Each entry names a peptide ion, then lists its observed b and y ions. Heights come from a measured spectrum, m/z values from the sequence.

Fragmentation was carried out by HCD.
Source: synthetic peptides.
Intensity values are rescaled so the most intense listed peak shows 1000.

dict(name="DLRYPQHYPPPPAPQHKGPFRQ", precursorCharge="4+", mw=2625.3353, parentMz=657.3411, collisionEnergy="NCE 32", data={147.076: (80, "y1"), 366.711: (20, "y6(2+)"), 385.219: (20, "b3"), 387.201: (30, "b6(2+)"), 435.241: (50, "y7(2+)"), 453.914: (190, "y12(3+)"), 455.730: (730, "b7(2+)"), 486.265: (200, "y13(3+)"), 518.616: (640, "y14(3+)"), 537.262: (520, "b8(2+)"), 547.299: (30, "y4"), 547.796: (80, "y9(2+)"), 583.315: (30, "y10(2+)"), 585.788: (100, "b9(2+)"), 604.320: (190, "y5"), 618.657: (10, "y16(3+)"), 631.841: (150, "y11(2+)"), 634.315: (10, "b10(2+)"), 680.368: (830, "y12(2+)"), 728.894: (600, "y13(2+)"), 732.415: (60, "y6"), 766.886: (40, "b13(2+)"), 773.394: (320, "b6"), 775.396: (30, "b20(3+)"), 777.420: (1000, "y14(2+)"), 858.952: (30, "y15(2+)"), 869.474: (40, "y7"), 879.442: (10, "b15(2+)"), 910.453: (150, "b7"), 1073.516: (250, "b8"), 1094.585: (30, "y9"), 1262.675: (30, "y11"), 1359.728: (50, "y12")})

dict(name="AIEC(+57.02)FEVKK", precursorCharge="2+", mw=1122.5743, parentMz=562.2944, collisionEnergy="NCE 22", data={147.113: (130, "y1"), 185.128: (370, "b2"), 275.208: (100, "y2"), 314.171: (90, "b3"), 374.276: (100, "y3"), 470.234: (550, "y7(2+)"), 474.202: (20, "b4"), 503.319: (60, "y4"), 526.776: (160, "y8(2+)"), 621.270: (20, "b5"), 650.387: (90, "y5"), 750.313: (80, "b6"), 810.418: (390, "y6"), 849.381: (150, "b7"), 939.460: (1000, "y7"), 977.476: (10, "b8")})

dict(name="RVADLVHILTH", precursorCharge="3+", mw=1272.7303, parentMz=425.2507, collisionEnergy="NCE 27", data={156.077: (640, "y1"), 257.124: (230, "y2"), 310.679: (1000, "y5(2+)"), 327.214: (10, "b3"), 360.214: (80, "y6(2+)"), 370.208: (280, "y3"), 396.230: (810, "b7(2+)"), 416.756: (190, "y7(2+)"), 442.241: (660, "b4"), 452.772: (280, "b8(2+)"), 483.293: (410, "y4"), 509.314: (140, "b9(2+)"), 555.325: (620, "b5"), 559.322: (10, "y10(2+)"), 559.838: (110, "b10(2+)"), 620.352: (290, "y5"), 654.393: (710, "b6"), 719.420: (20, "y6"), 791.452: (50, "b7")})

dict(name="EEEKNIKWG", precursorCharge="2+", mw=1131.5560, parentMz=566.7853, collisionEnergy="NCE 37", data={259.092: (380, "b2"), 262.119: (1000, "y2"), 372.182: (200, "b6(2+)"), 373.221: (40, "y6(2+)"), 388.135: (140, "b3"), 390.214: (490, "y3"), 437.743: (40, "y7(2+)"), 503.298: (80, "y4"), 516.230: (130, "b4"), 529.269: (50, "b8(2+)"), 617.341: (110, "y5"), 630.273: (590, "b5"), 743.357: (340, "b6"), 745.436: (130, "y6"), 871.452: (80, "b7"), 874.478: (100, "y7"), 1003.521: (20, "y8")})

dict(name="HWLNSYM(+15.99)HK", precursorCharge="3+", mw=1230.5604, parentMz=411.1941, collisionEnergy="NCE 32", data={147.113: (170, "y1"), 276.140: (30, "b4(2+)"), 284.172: (390, "y2"), 297.639: (70, "y4(2+)"), 319.656: (20, "b5(2+)"), 324.146: (1000, "b2"), 341.155: (90, "y5(2+)"), 431.207: (380, "y3"), 437.230: (380, "b3"), 551.273: (270, "b4"), 594.270: (180, "y4"), 638.305: (150, "b5"), 681.302: (170, "y5"), 795.345: (60, "y6"), 801.368: (20, "b6"), 908.429: (20, "y7")})

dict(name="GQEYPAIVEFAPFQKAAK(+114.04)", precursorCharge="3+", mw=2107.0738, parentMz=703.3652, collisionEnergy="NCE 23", data={186.087: (430, "b2"), 261.156: (140, "y1"), 315.130: (250, "b3"), 332.193: (40, "y2"), 452.256: (240, "y7(2+)"), 478.193: (130, "b4"), 487.775: (40, "y8(2+)"), 531.325: (30, "y4"), 561.309: (30, "y9(2+)"), 675.364: (140, "y11(2+)"), 759.367: (50, "b7"), 767.425: (30, "y13(2+)"), 806.452: (30, "y6"), 815.951: (1000, "y14(2+)"), 858.436: (50, "b8"), 888.951: (30, "b16(2+)"), 897.483: (530, "y15(2+)"), 903.505: (470, "y7"), 924.470: (50, "b17(2+)"), 962.004: (800, "y16(2+)"), 974.542: (90, "y8"), 987.478: (80, "b9"), 1121.610: (80, "y9"), 1250.653: (30, "y10"), 1349.721: (40, "y11")})

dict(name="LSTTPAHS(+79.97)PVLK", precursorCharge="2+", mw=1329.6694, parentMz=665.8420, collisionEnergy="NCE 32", data={147.113: (520, "y1"), 201.123: (320, "b2"), 260.197: (390, "y2"), 302.171: (50, "b3"), 380.691: (60, "y6(2+)"), 403.219: (90, "b4"), 456.318: (460, "y4"), 464.736: (820, "y8(2+)"), 515.260: (210, "y9(2+)"), 565.784: (160, "y10(2+)"), 571.309: (70, "b6"), 609.300: (220, "y11(2+)"), 623.316: (110, "y5"), 708.367: (50, "b7"), 760.375: (140, "y6"), 928.465: (1000, "y8"), 1029.513: (110, "y9"), 1071.487: (140, "b10"), 1130.561: (100, "y10"), 1184.571: (90, "b11"), 1217.593: (50, "y11")})

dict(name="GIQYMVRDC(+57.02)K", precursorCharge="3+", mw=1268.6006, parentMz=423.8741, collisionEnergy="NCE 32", data={147.113: (490, "y1"), 171.113: (270, "b2"), 289.639: (30, "y4(2+)"), 299.171: (60, "b3"), 307.143: (1000, "y2"), 339.174: (100, "y5(2+)"), 404.694: (270, "y6(2+)"), 422.170: (70, "y3"), 486.225: (380, "y7(2+)"), 550.255: (100, "y8(2+)"), 562.255: (20, "b9(2+)"), 677.340: (480, "y5"), 808.380: (700, "y6"), 971.444: (150, "y7")})

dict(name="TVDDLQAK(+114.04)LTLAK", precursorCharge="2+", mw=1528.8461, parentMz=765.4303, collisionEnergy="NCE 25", data={147.113: (200, "y1"), 201.123: (460, "b2"), 218.150: (330, "y2"), 316.150: (140, "b3"), 331.234: (130, "y3"), 431.177: (350, "b4"), 432.282: (220, "y4"), 544.261: (210, "b5"), 545.366: (240, "y5"), 550.345: (150, "y9(2+)"), 607.859: (130, "y10(2+)"), 665.372: (1000, "y11(2+)"), 672.320: (110, "b6"), 714.906: (100, "y12(2+)"), 787.504: (430, "y6"), 858.541: (820, "y7"), 985.495: (110, "b8"), 986.599: (790, "y8"), 1098.579: (170, "b9"), 1099.683: (230, "y9"), 1214.710: (240, "y10"), 1312.711: (200, "b11"), 1329.737: (560, "y11")})

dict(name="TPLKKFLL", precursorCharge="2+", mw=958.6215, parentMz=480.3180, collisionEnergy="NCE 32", data={132.102: (260, "y1"), 199.108: (220, "b2"), 245.186: (190, "y2"), 312.192: (70, "b3"), 358.229: (20, "b6(2+)"), 381.268: (70, "y6(2+)"), 392.254: (60, "y3"), 414.771: (160, "b7(2+)"), 429.794: (1000, "y7(2+)"), 440.287: (50, "b4"), 520.349: (180, "y4"), 568.382: (40, "b5"), 648.444: (440, "y5"), 715.450: (100, "b6"), 761.528: (360, "y6"), 828.534: (60, "b7"), 858.581: (90, "y7")})

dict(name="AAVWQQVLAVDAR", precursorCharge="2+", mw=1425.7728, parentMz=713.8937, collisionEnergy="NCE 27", data={143.081: (90, "b2"), 175.119: (50, "y1"), 242.150: (330, "b3"), 246.156: (420, "y2"), 361.183: (380, "y3"), 428.229: (260, "b4"), 460.251: (250, "y4"), 500.283: (70, "y9(2+)"), 531.289: (580, "y5"), 556.288: (160, "b5"), 593.322: (390, "y10(2+)"), 642.857: (60, "y11(2+)"), 644.373: (810, "y6"), 678.375: (10, "y12(2+)"), 684.346: (150, "b6"), 743.441: (600, "y7"), 783.415: (160, "b7"), 871.500: (1000, "y8"), 896.499: (90, "b8"), 967.536: (80, "b9"), 999.558: (830, "y9"), 1066.604: (30, "b10"), 1185.637: (390, "y10"), 1284.706: (30, "y11")})

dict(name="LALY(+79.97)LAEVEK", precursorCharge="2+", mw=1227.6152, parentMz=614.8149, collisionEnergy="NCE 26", data={147.113: (50, "y1"), 185.128: (260, "b2"), 276.155: (50, "y2"), 298.213: (60, "b3"), 375.224: (70, "y3"), 504.266: (80, "y4"), 522.754: (1000, "y8(2+)"), 541.242: (110, "b4"), 558.273: (320, "y9(2+)"), 575.304: (120, "y5"), 654.326: (30, "b5"), 688.388: (180, "y6"), 725.363: (20, "b6"), 854.406: (30, "b7"), 931.417: (310, "y7"), 953.474: (20, "b8"), 1044.501: (400, "y8"), 1082.517: (10, "b9"), 1115.538: (100, "y9")})

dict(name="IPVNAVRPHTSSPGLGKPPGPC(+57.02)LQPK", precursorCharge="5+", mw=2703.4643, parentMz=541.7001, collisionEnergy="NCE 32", data={147.113: (112, "y1"), 211.144: (90, "b2"), 244.166: (382, "y2"), 310.213: (11, "b3"), 371.699: (67, "y6(2+)"), 372.224: (22, "y3"), 420.567: (22, "b12(3+)"), 431.245: (34, "y12(3+)"), 448.737: (90, "y8(2+)"), 482.603: (382, "y14(3+)"), 485.308: (34, "y4"), 492.791: (34, "b9(2+)"), 495.293: (11, "b5"), 497.263: (1000, "y9(2+)"), 543.314: (34, "b10(2+)"), 561.310: (45, "y10(2+)"), 574.307: (112, "y17(3+)"), 586.830: (56, "b11(2+)"), 589.821: (191, "y11(2+)"), 630.346: (157, "b12(2+)"), 645.339: (67, "y5"), 646.363: (101, "y12(2+)"), 652.344: (22, "y19(3+)"), 655.034: (22, "b20(3+)"), 674.874: (247, "y13(2+)"), 678.873: (11, "b13(2+)"), 704.377: (22, "y20(3+)"), 707.383: (214, "b14(2+)"), 723.400: (202, "y14(2+)"), 737.400: (34, "y21(3+)"), 740.728: (22, "b22(3+)"), 742.392: (56, "y6"), 761.079: (22, "y22(3+)"), 766.916: (45, "y15(2+)"), 792.436: (11, "b16(2+)"), 799.094: (146, "y23(3+)"), 799.413: (214, "y7"), 810.432: (22, "y16(2+)"), 832.116: (34, "y24(3+)"), 864.467: (11, "y25(3+)"), 896.466: (202, "y8"), 993.519: (528, "y9"), 1105.597: (22, "y21(2+)")})

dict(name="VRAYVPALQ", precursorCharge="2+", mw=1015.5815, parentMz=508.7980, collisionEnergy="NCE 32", data={147.076: (960, "y1"), 256.177: (20, "b2"), 260.160: (330, "y2"), 343.703: (50, "b6(2+)"), 428.250: (160, "y4"), 490.277: (100, "b4"), 589.346: (530, "b5"), 757.436: (1000, "b7"), 870.520: (590, "b8")})